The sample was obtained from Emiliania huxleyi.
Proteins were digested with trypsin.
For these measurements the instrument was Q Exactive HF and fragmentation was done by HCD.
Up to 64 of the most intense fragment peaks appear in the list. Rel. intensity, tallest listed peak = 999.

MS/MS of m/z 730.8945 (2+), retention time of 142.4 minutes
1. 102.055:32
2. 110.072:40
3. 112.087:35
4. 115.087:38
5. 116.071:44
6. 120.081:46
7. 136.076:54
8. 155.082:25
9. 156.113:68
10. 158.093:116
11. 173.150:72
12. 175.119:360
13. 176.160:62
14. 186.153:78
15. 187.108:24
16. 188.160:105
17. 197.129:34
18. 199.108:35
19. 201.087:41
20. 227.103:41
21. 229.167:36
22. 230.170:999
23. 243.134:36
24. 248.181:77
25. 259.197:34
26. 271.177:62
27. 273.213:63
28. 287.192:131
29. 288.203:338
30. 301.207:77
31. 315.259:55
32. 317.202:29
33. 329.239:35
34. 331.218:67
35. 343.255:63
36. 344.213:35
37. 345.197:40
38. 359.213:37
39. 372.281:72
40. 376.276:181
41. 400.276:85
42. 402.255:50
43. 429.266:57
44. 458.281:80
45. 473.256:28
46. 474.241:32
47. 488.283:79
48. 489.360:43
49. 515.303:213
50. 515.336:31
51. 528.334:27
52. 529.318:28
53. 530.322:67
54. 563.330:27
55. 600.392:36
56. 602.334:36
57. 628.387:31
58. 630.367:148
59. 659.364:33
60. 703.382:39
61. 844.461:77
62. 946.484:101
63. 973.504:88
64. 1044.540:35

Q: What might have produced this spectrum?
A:
- (tmt)-GLDSELEAEIR 99%

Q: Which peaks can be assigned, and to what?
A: 175.119 [y1], 288.203 [y2], 488.283 [y4], 946.484 [y8], 287.192 [b1], 400.276 [b2], 515.303 [b3], 602.334 [b4], 844.461 [b6], 973.504 [b7], 1044.540 [b8], 158.093 [y1-NH3], 271.177 [y2-NH3], 259.197 [a1], 372.281 [a2], 102.055 [imm E], 112.087 [imm R-NH3], 230.170 [whole tag]

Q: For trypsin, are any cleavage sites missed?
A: Missed sites: 0.

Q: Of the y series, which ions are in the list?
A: y1, y2, y4 and y8.